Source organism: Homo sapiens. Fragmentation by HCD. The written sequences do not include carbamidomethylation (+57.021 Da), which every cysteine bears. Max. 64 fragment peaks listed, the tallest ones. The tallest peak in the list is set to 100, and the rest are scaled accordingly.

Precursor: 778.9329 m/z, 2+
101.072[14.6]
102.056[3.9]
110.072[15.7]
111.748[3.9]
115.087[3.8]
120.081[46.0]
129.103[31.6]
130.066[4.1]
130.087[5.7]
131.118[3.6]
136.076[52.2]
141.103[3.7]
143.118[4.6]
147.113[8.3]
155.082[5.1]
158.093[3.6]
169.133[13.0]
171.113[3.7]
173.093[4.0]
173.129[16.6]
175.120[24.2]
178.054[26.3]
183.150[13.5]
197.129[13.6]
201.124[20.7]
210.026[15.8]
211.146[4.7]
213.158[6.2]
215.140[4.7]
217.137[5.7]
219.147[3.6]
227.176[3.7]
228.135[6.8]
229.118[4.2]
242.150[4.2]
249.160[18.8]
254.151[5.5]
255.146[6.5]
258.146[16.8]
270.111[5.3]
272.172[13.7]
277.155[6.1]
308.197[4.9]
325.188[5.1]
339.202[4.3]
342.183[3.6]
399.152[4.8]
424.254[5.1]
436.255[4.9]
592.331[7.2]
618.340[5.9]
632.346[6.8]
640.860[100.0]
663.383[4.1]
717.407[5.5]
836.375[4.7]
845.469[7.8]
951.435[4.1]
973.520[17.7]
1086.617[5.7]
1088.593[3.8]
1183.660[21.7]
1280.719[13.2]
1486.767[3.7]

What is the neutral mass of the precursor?
From (m/z − 1.00728) × 2 we get 1555.851 Da.

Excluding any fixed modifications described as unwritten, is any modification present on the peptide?
No reportable modification.

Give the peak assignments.
imm Q = 101.072, imm F = 120.081, imm Y = 136.076, y(1)-NH3 = 158.093, y(1) = 175.120, internal LP-CO = 183.150, internal LP = 211.146, internal QV = 228.135, internal LQ = 242.150, a(2) = 249.160, y(2)-NH3 = 255.146, y(2) = 272.172, b(2) = 277.155, internal LPP = 308.197, internal PLQ = 339.202, internal PPLQ = 436.255, y(10) 2+ = 592.331, y(5) = 618.340, y(11)-NH3 2+ = 632.346, y(11) 2+ = 640.860, internal PPLQQV = 663.383, y(6) = 717.407, y(7) = 845.469, y(8) = 973.520, b(9) = 1086.617, y(10) = 1183.660, y(11) = 1280.719

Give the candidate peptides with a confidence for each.
YLPPLQQVFQAPR
Posterior probability: 99%